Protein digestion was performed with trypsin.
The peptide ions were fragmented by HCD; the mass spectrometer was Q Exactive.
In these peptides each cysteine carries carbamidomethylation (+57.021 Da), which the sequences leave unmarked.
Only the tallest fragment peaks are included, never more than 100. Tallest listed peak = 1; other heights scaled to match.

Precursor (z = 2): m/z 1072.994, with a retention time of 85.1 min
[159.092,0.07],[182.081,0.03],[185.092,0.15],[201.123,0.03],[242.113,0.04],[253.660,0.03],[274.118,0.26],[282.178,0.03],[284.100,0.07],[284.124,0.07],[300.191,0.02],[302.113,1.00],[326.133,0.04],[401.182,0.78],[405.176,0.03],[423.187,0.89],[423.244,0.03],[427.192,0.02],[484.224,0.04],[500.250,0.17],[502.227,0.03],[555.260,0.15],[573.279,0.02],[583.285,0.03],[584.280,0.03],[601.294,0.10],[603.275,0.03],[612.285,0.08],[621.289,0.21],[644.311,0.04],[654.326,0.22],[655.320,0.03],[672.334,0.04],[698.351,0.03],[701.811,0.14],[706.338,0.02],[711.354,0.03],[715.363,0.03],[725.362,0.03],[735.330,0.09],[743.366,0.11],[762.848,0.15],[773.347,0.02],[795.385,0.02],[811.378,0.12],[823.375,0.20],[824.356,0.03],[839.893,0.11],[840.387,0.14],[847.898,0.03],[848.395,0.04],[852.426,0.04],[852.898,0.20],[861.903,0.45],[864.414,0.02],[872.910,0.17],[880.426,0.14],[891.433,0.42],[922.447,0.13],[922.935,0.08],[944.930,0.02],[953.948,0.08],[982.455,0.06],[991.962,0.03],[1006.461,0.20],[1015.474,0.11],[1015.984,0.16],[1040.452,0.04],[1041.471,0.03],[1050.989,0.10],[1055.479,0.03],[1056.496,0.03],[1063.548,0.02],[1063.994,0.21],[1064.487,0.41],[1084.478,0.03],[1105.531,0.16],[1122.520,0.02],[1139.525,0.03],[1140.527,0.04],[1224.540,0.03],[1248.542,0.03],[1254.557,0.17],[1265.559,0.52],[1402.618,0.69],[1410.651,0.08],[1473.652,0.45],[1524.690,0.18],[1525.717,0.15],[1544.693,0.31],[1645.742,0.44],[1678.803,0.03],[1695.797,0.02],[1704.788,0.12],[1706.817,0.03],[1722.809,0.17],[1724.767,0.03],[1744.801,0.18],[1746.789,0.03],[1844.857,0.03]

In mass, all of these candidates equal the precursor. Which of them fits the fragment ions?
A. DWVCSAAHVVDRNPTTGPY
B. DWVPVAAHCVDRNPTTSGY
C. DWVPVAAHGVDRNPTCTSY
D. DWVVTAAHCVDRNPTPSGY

DWVVTAAHCVDRNPTPSGY (D). Count the b and y ions that match: 8 for A, 11 for B, 8 for C and 37 for D.

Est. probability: 99%
Peaks accounted for: 159.092 is immonium W, 182.081 is y1+, 185.092 is internal-PS, 201.123 is internal-VT, 242.113 is internal-PSG, 274.118 is a2+, 282.178 is internal-VVT-H2O, 284.100 is b2-H2O+, 300.191 is internal-VVT, 302.113 is b2+, 326.133 is y3+, 401.182 is b3+, 405.176 is y4-H2O+, 423.187 is y4+, 500.250 is b4+, 583.285 is b5-H2O+, 601.294 is b5+, 603.275 is y6-H2O+, 621.289 is y6+, 654.326 is b6-H2O+, 672.334 is b6+, 701.811 is y12++, 725.362 is b7-H2O+, 735.330 is y7+, 743.366 is b7+, 762.848 is b13++, 811.378 is b14++, 823.375 is y15++, 852.898 is b15-H2O++, 861.903 is b15++, 872.910 is y16++, 880.426 is b8+, 891.433 is y8+, 922.447 is y17++, 944.930 is b17-H2O++, 953.948 is b17++, 982.455 is b18++, 1006.461 is y9+, 1015.474 is y18++, 1015.984 is y18++ 13C, 1040.452 is b9+, 1063.994 is precursor-H2O++, 1064.487 is precursor-NH3++, 1105.531 is y10+, 1139.525 is b10+, 1140.527 is b10+ 13C, 1248.542 is y11-NH3+, 1254.557 is b11+, 1265.559 is y11+, 1402.618 is y12+, 1410.651 is b12+, 1473.652 is y13+, 1524.690 is b13+, 1544.693 is y14+, 1645.742 is y15+, 1704.788 is b15-H2O+, 1722.809 is b15+, 1744.801 is y16+